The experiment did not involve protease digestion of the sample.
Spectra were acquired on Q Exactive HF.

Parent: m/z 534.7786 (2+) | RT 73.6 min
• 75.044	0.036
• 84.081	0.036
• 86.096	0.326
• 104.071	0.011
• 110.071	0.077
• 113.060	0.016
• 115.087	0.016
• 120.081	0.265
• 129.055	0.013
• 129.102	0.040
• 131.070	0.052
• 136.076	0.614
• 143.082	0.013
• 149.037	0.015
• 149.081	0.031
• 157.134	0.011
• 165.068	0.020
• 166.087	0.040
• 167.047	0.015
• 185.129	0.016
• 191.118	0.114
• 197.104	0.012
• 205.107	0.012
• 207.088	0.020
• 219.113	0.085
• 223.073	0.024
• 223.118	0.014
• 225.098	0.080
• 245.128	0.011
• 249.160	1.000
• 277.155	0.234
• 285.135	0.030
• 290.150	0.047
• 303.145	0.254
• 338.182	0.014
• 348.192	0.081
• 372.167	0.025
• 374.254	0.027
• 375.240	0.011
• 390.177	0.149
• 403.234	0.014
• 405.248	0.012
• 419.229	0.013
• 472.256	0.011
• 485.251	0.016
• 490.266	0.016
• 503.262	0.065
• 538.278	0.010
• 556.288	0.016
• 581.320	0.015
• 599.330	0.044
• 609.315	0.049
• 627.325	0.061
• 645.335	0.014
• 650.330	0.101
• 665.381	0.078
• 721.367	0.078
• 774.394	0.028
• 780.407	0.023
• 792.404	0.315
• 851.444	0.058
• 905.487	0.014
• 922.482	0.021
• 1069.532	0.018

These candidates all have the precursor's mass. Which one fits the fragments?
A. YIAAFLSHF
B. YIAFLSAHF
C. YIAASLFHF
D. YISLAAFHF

Candidate A: YIAAFLSHF. Matched b and y ions: 11 for A, 7 for B, 9 for C and 5 for D.

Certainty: high, 99%
Peak identities: {"imm(L/I)": 86.096, "imm(H)": 110.071, "int. AA-CO": 115.087, "imm(F)": 120.081, "imm(Y)": 136.076, "int. AA": 143.082, "int. IA-CO": 157.134, "y1": 166.087, "int. IA": 185.129, "int. SH-CO": 197.104, "int. SH-H2O": 207.088, "int. SH": 225.098, "a2": 249.160, "b2": 277.155, "y2-H2O": 285.135, "y2": 303.145, "int. LSH": 338.182, "b3": 348.192, "y3-H2O": 372.167, "y3": 390.177, "int. IAAF": 403.234, "b4": 419.229, "y4-H2O": 485.251, "y4": 503.262, "y5": 650.330, "y6": 721.367, "y7-H2O": 774.394, "y7": 792.404, "y8": 905.487}
Likely also present: FAADVRLMF [z=2] - b2 219.113, b3 290.150, y5 665.381, y6 780.407, y7 851.444, y8 922.482